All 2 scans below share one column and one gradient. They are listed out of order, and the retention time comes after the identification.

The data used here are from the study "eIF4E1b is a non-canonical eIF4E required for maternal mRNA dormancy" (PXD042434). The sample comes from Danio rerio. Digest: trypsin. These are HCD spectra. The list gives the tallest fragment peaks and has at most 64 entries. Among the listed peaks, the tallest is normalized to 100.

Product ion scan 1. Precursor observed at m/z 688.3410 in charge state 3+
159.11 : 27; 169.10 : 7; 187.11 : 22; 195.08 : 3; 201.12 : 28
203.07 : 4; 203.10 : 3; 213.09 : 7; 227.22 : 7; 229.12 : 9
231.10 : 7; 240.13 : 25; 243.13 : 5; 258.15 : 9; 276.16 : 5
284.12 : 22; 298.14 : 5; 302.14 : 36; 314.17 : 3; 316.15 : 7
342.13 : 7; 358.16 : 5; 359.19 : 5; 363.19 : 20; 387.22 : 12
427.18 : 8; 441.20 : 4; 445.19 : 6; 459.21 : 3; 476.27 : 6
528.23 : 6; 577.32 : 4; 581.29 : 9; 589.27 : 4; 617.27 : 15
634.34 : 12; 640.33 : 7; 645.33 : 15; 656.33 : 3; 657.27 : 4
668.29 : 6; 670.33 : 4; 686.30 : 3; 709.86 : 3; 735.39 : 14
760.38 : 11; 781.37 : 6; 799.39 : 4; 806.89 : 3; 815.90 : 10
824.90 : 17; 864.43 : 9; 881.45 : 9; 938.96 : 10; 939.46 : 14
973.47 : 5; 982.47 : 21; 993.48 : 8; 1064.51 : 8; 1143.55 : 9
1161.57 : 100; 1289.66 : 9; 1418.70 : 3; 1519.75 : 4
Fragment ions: y2 +EK (276.16) | y3 +S (363.19) | y4 +I (476.27) | y5 +T (577.32) | y6 +G (634.34) | y7 +T (735.39) | y8 +E (864.43) | y9 +E (993.48) | y10 +A (1064.51) | y11 +P (1161.57) | y11^2+ (581.29) | y12 +K (1289.66) | y12^2+ (645.33) | y13 +E (1418.70) | y13^2+ (709.86) | y14 +T (1519.75) | y14^2+ (760.38) | y15^2+ +E (824.90) | y16^2+ +I (881.45) | y17^2+ +D (938.96) | y18^2+ +S (982.47) | b2 +VS (187.11) | b3 +D (302.14) | y2-18 (258.15) | y7-18^2+ (359.19) | y11-18 (1143.55) | y15-18^2+ (815.90) | y18-18^2+ (973.47) | b2-18 (169.10) | b3-18 (284.12) | a2 (159.11) | int IS (201.12) | int SD (203.07) | int ET-28 (203.10) | int ET-18 (213.09) | int DI (229.12) | int ET (231.10) | int IE (243.13) | int PAE (298.14) | int SDI (316.15) | int DIE (358.16) | int PAEE (427.18) | int SDIE (445.19) | int DIET (459.21) | int PAEET (528.23) | y17^2+ isotope (939.46)
Candidate peptides:
1. VSDIETEKPAEETGTISEK (high, 99%)
RT (min): 40.3

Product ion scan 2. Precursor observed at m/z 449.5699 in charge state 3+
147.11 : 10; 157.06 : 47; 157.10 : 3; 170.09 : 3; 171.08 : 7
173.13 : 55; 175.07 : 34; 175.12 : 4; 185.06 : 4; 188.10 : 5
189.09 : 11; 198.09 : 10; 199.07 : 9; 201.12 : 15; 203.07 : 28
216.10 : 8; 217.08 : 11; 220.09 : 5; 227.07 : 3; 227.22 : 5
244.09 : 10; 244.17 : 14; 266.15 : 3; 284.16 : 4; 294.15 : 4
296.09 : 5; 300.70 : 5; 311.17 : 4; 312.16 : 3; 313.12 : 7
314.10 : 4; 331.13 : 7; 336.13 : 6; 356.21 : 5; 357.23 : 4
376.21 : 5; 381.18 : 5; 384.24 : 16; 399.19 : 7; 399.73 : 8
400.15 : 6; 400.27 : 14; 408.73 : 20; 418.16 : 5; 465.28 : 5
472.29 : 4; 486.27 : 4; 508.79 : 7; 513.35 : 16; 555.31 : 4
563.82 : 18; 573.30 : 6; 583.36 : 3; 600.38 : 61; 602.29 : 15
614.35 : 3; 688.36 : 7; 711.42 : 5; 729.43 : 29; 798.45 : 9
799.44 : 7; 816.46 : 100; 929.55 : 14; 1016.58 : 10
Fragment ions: y1 +K (147.11) | y2 +P (244.17) | y3 +R (400.27) | y4 +I (513.35) | y5 +S (600.38) | y5^2+ (300.70) | y6 +E (729.43) | y7 +S (816.46) | y7^2+ (408.73) | y8 +I (929.55) | y8^2+ (465.28) | y9 +S (1016.58) | y9^2+ (508.79) | b2 +SD (203.07) | b3 +Q (331.13) | b4 +S (418.16) | y5-17 (583.36) | y6-18 (711.42) | y6-18^2+ (356.21) | y7-18 (798.45) | y7-17 (799.44) | y7-18^2+ (399.73) | y10-18^2+ (563.82) | b2-18 (185.06) | b3-18 (313.12) | b3-17 (314.10) | b4-18 (400.15) | a2 (175.07) | int SI-28 (173.13) | int QS-28 (188.10) | int SE-28 (189.09) | int QS-18 (198.09) | int SE-18 (199.07) | int SI (201.12) | int QS (216.10) | int SE (217.08) | int DQ (244.09) | int SIR (357.23) | int ESIR (486.27)
Candidate peptides:
1. SDQSISESIRPK (high, 99%)
RT (min): 31.1